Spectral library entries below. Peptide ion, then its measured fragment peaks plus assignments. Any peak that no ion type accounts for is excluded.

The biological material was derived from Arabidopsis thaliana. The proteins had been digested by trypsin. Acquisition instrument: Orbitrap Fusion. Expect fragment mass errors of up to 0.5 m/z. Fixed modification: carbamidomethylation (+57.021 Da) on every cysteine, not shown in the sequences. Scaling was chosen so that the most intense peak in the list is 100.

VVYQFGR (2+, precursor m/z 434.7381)
136.1 / 26% = immonium Y
158.1 / 13% = y1-NH3
171.1 / 54% = a2
175.1 / 31% = y1
181.1 / 8% = b2-H2O
199.1 / 14% = b2
215.2 / 6% = y2-NH3
334.3 / 5% = a3
362.3 / 16% = b3
379.3 / 30% = y3
489.2 / 8% = y4-H2O
490.2 / 13% = b4 or y4-NH3
507.3 / 23% = y4
508.3 / 6% = y4 13C
653.4 / 9% = y5-NH3
670.3 / 100% = y5
671.3 / 42% = y5 13C
769.4 / 32% = y6
770.4 / 9% = y6 13C
Confidence: confident

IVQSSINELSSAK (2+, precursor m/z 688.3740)
147.1 / 7% = y1
185.2 / 39% = a2
213.1 / 24% = b2
218.2 / 7% = y2
341.2 / 18% = b3
392.2 / 17% = y4
411.3 / 18% = b4-NH3
428.2 / 15% = b4
505.4 / 20% = y5
573.5 / 38% = y11-H2O²⁺
679.5 / 7% = prec-H2O²⁺
748.4 / 54% = y7
749.4 / 6% = y7 13C
861.5 / 18% = y8
862.5 / 8% = y8 13C
871.4 / 7% = b8
948.5 / 33% = y9
1035.5 / 100% = y10
1036.5 / 53% = y10 13C
1145.6 / 11% = y11-H2O
1146.6 / 32% = y11-NH3
1147.6 / 14% = y11-NH3 13C
1163.6 / 41% = y11
1164.6 / 27% = y11 13C
1262.7 / 6% = y12
Confidence: confident

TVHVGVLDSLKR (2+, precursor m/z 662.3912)
173.1 / 7% = a2
175.1 / 14% = y1
201.1 / 6% = b2
320.2 / 8% = b3-H2O
338.2 / 56% = b3
409.3 / 6% = a4
437.3 / 33% = b4
503.3 / 22% = y4
504.3 / 7% = y4 13C
562.6 / 80% = y10²⁺
593.4 / 6% = b6
618.3 / 10% = y5
731.5 / 20% = y6
732.5 / 12% = y6 13C
830.6 / 9% = y7
831.5 / 6% = y7 13C
887.5 / 100% = y8
986.6 / 56% = y9
1123.7 / 14% = y10
Confidence: confident

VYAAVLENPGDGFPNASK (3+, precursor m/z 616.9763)
136.0 / 29% = immonium Y
234.1 / 8% = y2
235.1 / 40% = a2
263.1 / 17% = b2
306.1 / 11% = a3
334.2 / 18% = b3
377.2 / 10% = a4
405.2 / 24% = b4
419.2 / 9% = y4
495.4 / 39% = y10²⁺
498.3 / 10% = y5-H2O
504.3 / 15% = b5
516.3 / 100% = y5
517.3 / 27% = y5 13C
599.3 / 15% = b6-H2O
663.5 / 13% = y6
720.4 / 34% = y7
721.4 / 12% = y7 13C
835.4 / 28% = y8
836.4 / 11% = y8 13C
842.4 / 9% = b8-H2O
874.5 / 8% = y9-H2O
892.4 / 33% = y9
893.4 / 15% = y9 13C
971.4 / 9% = y10-H2O
989.5 / 60% = y10
990.5 / 29% = y10 13C
1103.6 / 10% = y11
Confidence: confident

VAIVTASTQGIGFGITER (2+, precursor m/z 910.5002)
171.1 / 13% = b2
175.1 / 10% = y1
284.2 / 37% = b3
355.2 / 12% = a4
383.3 / 10% = b4
405.2 / 10% = y3
456.3 / 10% = a5
466.3 / 7% = b5-H2O
518.4 / 7% = y4
537.3 / 9% = b6-H2O
555.4 / 10% = b6
575.4 / 19% = y5
576.3 / 6% = y5 13C
722.5 / 18% = y6
762.4 / 8% = y7-NH3
779.5 / 72% = y7
780.5 / 30% = y7 13C
892.5 / 24% = y8
893.5 / 9% = y8 13C
928.6 / 8% = b10
949.5 / 73% = y9
950.6 / 32% = y9 13C
1059.6 / 7% = y10-H2O
1060.6 / 15% = y10-NH3
1077.6 / 43% = y10
1078.5 / 19% = y10 13C
1178.6 / 51% = y11
1179.7 / 24% = y11 13C
1248.6 / 8% = y12-NH3
1265.6 / 100% = y12
1266.6 / 59% = y12 13C
1319.7 / 6% = y13-NH3
1336.7 / 54% = y13
1337.8 / 34% = y13 13C
1419.7 / 12% = y14-H2O
1437.7 / 61% = y14
1438.7 / 50% = y14 13C
1536.8 / 23% = y15
1537.8 / 15% = y15 13C
Confidence: confident